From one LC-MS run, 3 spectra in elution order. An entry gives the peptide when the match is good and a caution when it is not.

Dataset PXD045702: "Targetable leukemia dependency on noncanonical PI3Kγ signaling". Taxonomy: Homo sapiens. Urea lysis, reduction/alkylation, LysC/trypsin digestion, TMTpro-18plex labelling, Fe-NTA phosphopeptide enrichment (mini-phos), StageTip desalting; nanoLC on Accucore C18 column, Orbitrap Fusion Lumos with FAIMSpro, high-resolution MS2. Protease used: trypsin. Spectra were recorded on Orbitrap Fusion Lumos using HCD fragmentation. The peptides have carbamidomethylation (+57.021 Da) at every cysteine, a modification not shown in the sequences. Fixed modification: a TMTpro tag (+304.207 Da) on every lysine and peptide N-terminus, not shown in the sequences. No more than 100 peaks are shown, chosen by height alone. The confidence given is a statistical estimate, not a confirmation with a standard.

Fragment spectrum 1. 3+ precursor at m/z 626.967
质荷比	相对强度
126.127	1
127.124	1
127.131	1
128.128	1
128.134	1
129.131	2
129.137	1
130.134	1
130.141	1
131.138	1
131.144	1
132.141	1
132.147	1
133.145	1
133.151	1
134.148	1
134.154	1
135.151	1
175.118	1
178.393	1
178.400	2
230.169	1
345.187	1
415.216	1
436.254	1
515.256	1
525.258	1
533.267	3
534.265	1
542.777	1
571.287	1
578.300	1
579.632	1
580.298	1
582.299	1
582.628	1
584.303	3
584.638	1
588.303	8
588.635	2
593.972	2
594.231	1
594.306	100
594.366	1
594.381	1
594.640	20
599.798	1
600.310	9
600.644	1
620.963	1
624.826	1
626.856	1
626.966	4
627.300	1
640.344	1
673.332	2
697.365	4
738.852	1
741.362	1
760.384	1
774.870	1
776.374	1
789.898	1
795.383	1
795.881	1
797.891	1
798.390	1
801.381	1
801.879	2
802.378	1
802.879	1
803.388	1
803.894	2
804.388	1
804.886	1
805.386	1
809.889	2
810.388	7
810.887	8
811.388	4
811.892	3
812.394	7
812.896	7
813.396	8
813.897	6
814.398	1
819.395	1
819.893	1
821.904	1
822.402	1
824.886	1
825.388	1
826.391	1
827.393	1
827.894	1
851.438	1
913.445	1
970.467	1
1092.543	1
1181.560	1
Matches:
#1 MFGGPGTAS[Phospho]RPSSSR 0.65
#2 MFGGPGT[Phospho]ASRPSSSR 0.25
Measured neutral mass: 1877.879 Da
Ion assignments (first sequence):
| m/z | ion |
|---|---|
| 594.31 | parent-H3PO4+++ |
| 594.64 | parent-H3PO4+++ isotope |
| 697.37 | b4 |
| 626.97 | parent+++ |
| 533.27 | y5 |
| 673.33 | y14-H3PO4++ |
| 803.89 | b14-H3PO4++ |
| 129.13 | reporter |
| 130.13 | reporter |
| 128.13 | reporter |
| 131.14 | reporter |
| 132.15 | reporter |
| 127.12 | reporter |
| 804.89 | b14-H3PO4++ 2nd isotope |
| 175.12 | y1 |
| 134.15 | reporter |
| 127.13 | reporter |
| 131.14 | reporter |
| 133.15 | reporter |
| 133.15 | reporter |
| 130.14 | reporter |
| 436.25 | b1 |
| 804.39 | b14-H3PO4++ isotope |
| 132.14 | reporter |
| 129.14 | reporter |
| 134.15 | reporter |
| 624.83 | b10-H3PO4++ |
| 126.13 | reporter |
| 128.13 | reporter |
| 345.19 | y6++ |
| 135.15 | reporter |
| 627.30 | parent+++ isotope |
| 640.34 | b3 |
| 534.27 | y5 isotope |
| 851.44 | b6 |
| 760.38 | b13-H3PO4++ |
| 599.80 | y13-H3PO4++ |
| 805.39 | b14-H3PO4++ 3rd isotope |
| 542.78 | y11-H3PO4++ |
| 415.22 | y8-H3PO4++ |
| 515.26 | y5-H2O |
| 620.96 | parent-H2O+++ |
| 1092.54 | b9-H3PO4 |
| 571.29 | y12-H3PO4++ |

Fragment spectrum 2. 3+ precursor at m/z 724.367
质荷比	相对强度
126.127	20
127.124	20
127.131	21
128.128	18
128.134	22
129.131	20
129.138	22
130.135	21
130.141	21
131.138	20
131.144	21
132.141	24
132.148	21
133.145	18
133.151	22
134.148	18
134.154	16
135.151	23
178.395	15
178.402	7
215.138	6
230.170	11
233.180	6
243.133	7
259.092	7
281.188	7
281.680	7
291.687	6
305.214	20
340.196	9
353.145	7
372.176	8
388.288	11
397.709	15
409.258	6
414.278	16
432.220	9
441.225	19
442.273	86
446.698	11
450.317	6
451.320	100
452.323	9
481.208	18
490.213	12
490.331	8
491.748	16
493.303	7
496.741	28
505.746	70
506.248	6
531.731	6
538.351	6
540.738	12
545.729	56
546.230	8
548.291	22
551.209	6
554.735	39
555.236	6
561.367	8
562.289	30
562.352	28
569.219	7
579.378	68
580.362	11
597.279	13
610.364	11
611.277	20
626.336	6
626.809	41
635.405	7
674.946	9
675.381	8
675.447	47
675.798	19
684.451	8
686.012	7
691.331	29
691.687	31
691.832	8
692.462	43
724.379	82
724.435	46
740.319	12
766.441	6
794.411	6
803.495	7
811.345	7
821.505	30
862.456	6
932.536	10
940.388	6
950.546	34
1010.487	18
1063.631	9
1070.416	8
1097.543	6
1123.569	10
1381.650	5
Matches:
#1 HPAS[Phospho]DSEIEELQK 0.99
Measured neutral mass: 2170.079 Da
Ion assignments:
| m/z | ion |
|---|---|
| 451.32 | y1 |
| 442.27 | b1 |
| 505.75 | b7-H3PO4++ |
| 579.38 | y2 |
| 545.73 | b7-H2O++ |
| 692.46 | y3 |
| 626.81 | b9-H3PO4++ |
| 554.74 | b7++ |
| 950.55 | y5 |
| 821.51 | y4 |
| 562.29 | b8-H3PO4++ |
| 691.33 | b10-H3PO4++ |
| 562.35 | y2-NH3 |
| 132.14 | reporter |
| 135.15 | reporter |
| 129.14 | reporter |
| 128.13 | reporter |
| 133.15 | reporter |
| 130.14 | reporter |
| 132.15 | reporter |
| 127.13 | reporter |
| 130.14 | reporter |
| 131.14 | reporter |
| 305.21 | tag ion |
| 127.12 | reporter |
| 126.13 | reporter |
| 131.14 | reporter |
| 129.13 | reporter |
| 611.28 | b8++ |
| 675.80 | b9++ |
| 441.23 | b6-H3PO4++ |
| 134.15 | reporter |
| 481.21 | b6-H2O++ |
| 1010.49 | b7-H3PO4 |
| 133.15 | reporter |
| 128.13 | reporter |
| 414.28 | a1 |
| 134.15 | reporter |
| 397.71 | b5-H3PO4++ |
| 740.32 | b10++ |
| 490.21 | b6++ |
| 446.70 | b5++ |
| 610.36 | b3 |
| 1123.57 | b8-H3PO4 |
| 932.54 | y5-H2O |
| 1063.63 | y6 |
| 340.20 | b4-H3PO4++ |
| 452.32 | y1 isotope |
| 546.23 | b7-H2O++ isotope |
| 561.37 | y2-H2O |
| 372.18 | internal EIE |
| 691.83 | b10-H3PO4++ isotope |
| 259.09 | internal EE |
| 243.13 | internal EI |
| 803.50 | y4-H2O |
| 281.68 | y2-NH3++ |
| 555.24 | b7++ isotope |
| 506.25 | b7-H3PO4++ isotope |
| 215.14 | internal EI-CO |
| 794.41 | b5-H3PO4 |
| 1381.65 | b10-H3PO4 |

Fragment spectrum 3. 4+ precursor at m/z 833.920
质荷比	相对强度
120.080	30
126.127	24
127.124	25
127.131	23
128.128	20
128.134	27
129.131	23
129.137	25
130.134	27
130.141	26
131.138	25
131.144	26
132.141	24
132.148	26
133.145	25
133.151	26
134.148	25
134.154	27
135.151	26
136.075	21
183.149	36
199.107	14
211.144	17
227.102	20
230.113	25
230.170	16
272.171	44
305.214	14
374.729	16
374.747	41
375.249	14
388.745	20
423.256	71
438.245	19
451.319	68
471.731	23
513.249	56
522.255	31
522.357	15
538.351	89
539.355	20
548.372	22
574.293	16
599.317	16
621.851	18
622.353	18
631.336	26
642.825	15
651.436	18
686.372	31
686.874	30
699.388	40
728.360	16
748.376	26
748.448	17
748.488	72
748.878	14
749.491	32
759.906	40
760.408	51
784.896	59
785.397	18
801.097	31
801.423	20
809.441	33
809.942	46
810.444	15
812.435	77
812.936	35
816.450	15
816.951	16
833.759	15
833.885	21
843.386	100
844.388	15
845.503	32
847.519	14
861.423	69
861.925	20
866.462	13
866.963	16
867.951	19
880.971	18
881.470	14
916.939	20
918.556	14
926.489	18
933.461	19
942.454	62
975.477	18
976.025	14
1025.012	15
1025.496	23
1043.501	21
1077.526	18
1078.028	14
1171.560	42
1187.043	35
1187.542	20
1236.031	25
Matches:
#1 YMEDVTQIVVEPEPTAEEKPS[Phospho]PR 0.99
Measured neutral mass: 3331.651 Da
Ion assignments:
| m/z | ion |
|---|---|
| 843.39 | b4 |
| 812.44 | y12-H3PO4++ |
| 861.42 | y12++ |
| 942.45 | b5 |
| 272.17 | y2 |
| 1171.56 | b7 |
| 699.39 | y10-H3PO4++ |
| 812.94 | y12-H3PO4++ isotope |
| 134.15 | reporter |
| 130.13 | reporter |
| 128.13 | reporter |
| 131.14 | reporter |
| 132.15 | reporter |
| 748.38 | y10++ |
| 130.14 | reporter |
| 133.15 | reporter |
| 135.15 | reporter |
| 127.12 | reporter |
| 133.15 | reporter |
| 134.15 | reporter |
| 131.14 | reporter |
| 129.14 | reporter |
| 126.13 | reporter |
| 132.14 | reporter |
| 127.13 | reporter |
| 1025.50 | b6-H2O |
| 129.13 | reporter |
| 136.08 | Imm-Y |
| 1043.50 | b6 |
| 128.13 | reporter |
| 861.93 | y12++ isotope |
| 916.94 | y13-H2O++ |
| 438.25 | y4-H3PO4 |
| 926.49 | y14-H3PO4++ |
| 975.48 | y14++ |
| 599.32 | b2 |
| 728.36 | b3 |
| 844.39 | b4 isotope |
| 1025.01 | y15++ |
| 305.21 | tag ion |
| 976.03 | y15-H3PO4++ |
| 748.88 | y10++ isotope |